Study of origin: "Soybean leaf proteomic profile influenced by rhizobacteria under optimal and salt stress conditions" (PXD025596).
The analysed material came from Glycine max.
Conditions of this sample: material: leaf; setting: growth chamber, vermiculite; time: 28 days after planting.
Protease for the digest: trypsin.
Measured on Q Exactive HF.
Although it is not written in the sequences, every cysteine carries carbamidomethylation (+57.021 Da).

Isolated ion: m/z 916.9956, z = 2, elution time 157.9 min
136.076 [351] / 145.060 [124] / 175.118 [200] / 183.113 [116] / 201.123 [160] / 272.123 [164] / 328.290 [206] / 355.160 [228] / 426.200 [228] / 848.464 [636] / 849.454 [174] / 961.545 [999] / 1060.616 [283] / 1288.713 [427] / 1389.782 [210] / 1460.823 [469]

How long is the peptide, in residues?
17 residues in total.

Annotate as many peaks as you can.
175.118 [y1] | 848.464 [y7] | 961.545 [y8] | 1060.616 [y9] | 1288.713 [y11] | 1389.782 [y12] | 1460.823 [y13] | 272.123 [b3] | 355.160 [b4-H2O] | 426.200 [b5-H2O] | 145.060 [a2] | 183.113 [int. VT-H2O] | 201.123 [int. VT]

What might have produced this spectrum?
DGVTATDLVLTVTQMLR
Probability: 0.99
Close rivals: none found

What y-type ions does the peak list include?
y1, y7, y8, y9, y11, y12 and y13.